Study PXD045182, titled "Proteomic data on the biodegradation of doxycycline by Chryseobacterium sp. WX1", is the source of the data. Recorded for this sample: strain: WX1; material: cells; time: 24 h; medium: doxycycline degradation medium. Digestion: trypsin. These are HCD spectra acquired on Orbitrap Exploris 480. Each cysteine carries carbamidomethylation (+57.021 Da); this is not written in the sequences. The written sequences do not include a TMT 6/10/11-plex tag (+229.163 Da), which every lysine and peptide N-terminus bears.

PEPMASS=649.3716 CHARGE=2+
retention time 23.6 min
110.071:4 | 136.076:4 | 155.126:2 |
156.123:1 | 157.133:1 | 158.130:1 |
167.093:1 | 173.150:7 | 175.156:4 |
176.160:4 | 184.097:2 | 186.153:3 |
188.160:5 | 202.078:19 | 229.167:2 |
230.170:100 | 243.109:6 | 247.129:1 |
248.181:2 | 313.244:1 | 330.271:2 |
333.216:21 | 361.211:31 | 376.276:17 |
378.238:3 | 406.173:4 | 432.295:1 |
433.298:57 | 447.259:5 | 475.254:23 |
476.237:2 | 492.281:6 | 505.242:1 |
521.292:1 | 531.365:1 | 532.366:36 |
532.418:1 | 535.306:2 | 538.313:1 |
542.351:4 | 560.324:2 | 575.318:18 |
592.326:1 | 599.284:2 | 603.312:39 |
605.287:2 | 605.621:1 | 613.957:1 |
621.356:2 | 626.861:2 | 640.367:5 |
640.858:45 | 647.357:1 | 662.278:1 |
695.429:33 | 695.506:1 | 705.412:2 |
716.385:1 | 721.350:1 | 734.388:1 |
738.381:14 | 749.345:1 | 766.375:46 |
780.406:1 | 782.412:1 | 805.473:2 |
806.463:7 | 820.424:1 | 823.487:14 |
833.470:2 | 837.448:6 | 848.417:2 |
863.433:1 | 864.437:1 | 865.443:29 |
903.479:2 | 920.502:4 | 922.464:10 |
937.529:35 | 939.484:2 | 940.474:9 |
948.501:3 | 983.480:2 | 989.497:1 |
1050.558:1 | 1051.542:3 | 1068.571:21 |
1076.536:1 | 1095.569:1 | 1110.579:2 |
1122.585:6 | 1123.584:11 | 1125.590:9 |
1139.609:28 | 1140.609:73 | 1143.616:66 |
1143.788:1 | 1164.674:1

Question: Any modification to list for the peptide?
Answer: Nope.

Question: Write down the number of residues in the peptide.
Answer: 7 residues in total.

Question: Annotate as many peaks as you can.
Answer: 230.170 is tag ion; 433.298 is y2; 766.375 is b4; 640.858 is precursor-NH3++; 603.312 is b3; 532.366 is y3; 937.529 is y6; 695.429 is y4; 361.211 is b1; 865.443 is b5; 475.254 is b2; 333.216 is a1; 575.318 is a3; 376.276 is y1; 738.381 is a4; 823.487 is y5; 922.464 is b6; 806.463 is y5-NH3; 837.448 is a5; 243.109 is internal NQ; 640.367 is precursor-H2O++; 447.259 is a2; 920.502 is y6-NH3; 136.076 is imm(Y); 406.173 is internal NQY; 848.417 is b5-NH3; 749.345 is b4-NH3; 505.242 is internal NQYV

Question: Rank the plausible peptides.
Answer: MNQYVGK
Confidence in the match: confident

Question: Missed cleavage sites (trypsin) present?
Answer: Missed cleavages: none.

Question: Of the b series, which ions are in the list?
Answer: b1, b2, b3, b4, b5 and b6.

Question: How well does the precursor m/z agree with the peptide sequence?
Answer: The m/z calculates to 649.3706, so the error is +1.6 ppm.

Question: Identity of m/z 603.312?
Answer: The ion at m/z 603.312 is b3, corresponding to the first 3 residues (MNQ), charge 1+.